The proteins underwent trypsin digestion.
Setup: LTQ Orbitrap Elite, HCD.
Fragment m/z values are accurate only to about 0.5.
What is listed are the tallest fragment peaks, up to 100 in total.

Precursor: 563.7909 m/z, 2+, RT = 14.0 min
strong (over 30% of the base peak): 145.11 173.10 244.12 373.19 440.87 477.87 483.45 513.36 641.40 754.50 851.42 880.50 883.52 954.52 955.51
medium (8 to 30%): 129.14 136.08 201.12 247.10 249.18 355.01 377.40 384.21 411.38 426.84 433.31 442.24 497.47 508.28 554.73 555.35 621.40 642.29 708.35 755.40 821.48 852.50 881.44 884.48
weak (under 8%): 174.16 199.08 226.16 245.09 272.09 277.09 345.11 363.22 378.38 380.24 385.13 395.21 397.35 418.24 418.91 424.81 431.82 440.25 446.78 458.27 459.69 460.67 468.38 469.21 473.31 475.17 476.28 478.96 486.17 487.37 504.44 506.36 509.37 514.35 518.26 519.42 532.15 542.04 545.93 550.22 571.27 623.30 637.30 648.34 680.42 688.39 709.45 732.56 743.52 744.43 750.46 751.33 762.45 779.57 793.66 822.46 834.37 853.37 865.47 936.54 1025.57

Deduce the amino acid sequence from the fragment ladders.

The 2+ precursor ion, m/z 563.7909, has neutral mass 1125.567 Da.

Take water plus a proton (19.018) as the start and read the y series from the C-terminus:
y2 247.10: +228.08 = possibly D + L/I, or E + V, or M + P, or N + N (order not shown)
y3 384.21: +137.11 = H
y5 641.40: +257.19 = possibly A + W, or E + K/Q, or R + T (order not shown)
y6 754.50: +113.10 = L/I
y7 883.52: +129.02 = E
y8 954.52: +71.00 = A
y9 1025.57: +71.05 = A
Gap between the last y ion and the whole peptide (MH+): 101.00 = T

b ions in order from the N-terminus, measured from a proton (1.007):
b2 173.10: +172.09 = possibly A + T, or D + G (order not shown)
b3 244.12: +71.02 = A
b4 373.19: +129.07 = E
b 743.52: +370.33 = an unresolved gap
b 880.50: +136.98 = H
Difference between MH+ less water and the last b ion: 228.06 = possibly D + L/I, or E + V, or M + P, or N + N (order not shown)

Putting the steps together: TAAEL(257.19 Da)H(228.08 Da). This is not a full sequence. Mass does not tell L from I, so L stands for either.

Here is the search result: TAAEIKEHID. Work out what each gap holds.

KE weighs 257.138, for the gap of 257.19.
ID weighs 228.111, for the gap of 228.08.
Peptide mass: 1125.567 Da (calculated).

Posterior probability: 99%
Assigned peaks:
- 247.10: y2
- 384.21: y3
- 641.40: y5
- 754.50: y6
- 883.52: y7
- 442.24: y7 2+
- 954.52: y8
- 477.87: y8 2+
- 1025.57: y9
- 173.10: b2
- 244.12: b3
- 373.19: b4
- 743.52: b7
- 880.50: b8
- 440.87: b8 2+
- 497.47: b9 2+
- 623.30: y5-H2O
- 865.47: y7-H2O
- 433.31: y7-H2O 2+
- 936.54: y8-H2O
- 226.16: b3-H2O
- 145.11: a2
- 458.27: a5
- 513.36: y4 or y9 2+
- 554.73: parent-H2O 2+
- 385.13: y3 13C
- 642.29: y5 13C
- 755.40: y6 13C
- 881.44: b8 13C
- 884.48: y7 13C
- 955.51: y8 13C